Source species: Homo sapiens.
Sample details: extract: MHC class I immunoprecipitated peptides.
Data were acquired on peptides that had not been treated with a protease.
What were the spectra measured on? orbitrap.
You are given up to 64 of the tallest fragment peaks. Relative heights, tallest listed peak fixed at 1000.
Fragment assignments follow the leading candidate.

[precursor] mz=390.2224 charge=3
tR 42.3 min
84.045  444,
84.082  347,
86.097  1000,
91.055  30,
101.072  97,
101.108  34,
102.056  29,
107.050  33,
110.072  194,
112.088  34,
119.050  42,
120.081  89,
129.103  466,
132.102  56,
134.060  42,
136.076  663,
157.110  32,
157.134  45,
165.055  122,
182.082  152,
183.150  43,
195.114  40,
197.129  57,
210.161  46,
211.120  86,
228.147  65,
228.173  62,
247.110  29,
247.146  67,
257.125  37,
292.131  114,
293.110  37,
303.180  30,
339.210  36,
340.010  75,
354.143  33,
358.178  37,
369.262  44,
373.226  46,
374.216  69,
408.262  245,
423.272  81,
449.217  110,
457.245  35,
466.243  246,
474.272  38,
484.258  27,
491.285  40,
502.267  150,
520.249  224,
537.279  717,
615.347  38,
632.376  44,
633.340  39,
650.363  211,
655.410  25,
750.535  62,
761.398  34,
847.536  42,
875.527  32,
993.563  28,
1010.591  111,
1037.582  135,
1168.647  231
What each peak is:
* 182.082 = y1+
* 466.243 = y3+
* 537.279 = y4+
* 650.363 = y5+
* 228.173 = b2+
* 632.376 = b5+
* 292.131 = y2-H2O+
* 293.110 = y2-NH3+
* 449.217 = y3-NH3+
* 520.249 = y4-NH3+
* 633.340 = y5-NH3+
* 761.398 = y6-NH3+
* 210.161 = b2-H2O+
* 373.226 = b3-H2O+
* 502.267 = b4-NH3+
* 615.347 = b5-NH3+
* 101.108 = a1+
* 1168.647 = prec+
* 228.147 = int. AR
* 84.045 = imm. Q-NH3
* 84.082 = imm. K-NH3
* 86.097 = imm. L/I
* 101.072 = imm. Q
* 112.088 = imm. R-NH3
* 136.076 = imm. Y
Shortlist:
  KVYQLARQY - confident, 99%
PTMs: none
Chemical formula: C54H85N15O14
Share of listed intensity explained: 65%
Bond coverage: 5 of 8
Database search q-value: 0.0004
Protein's organism: Homo sapiens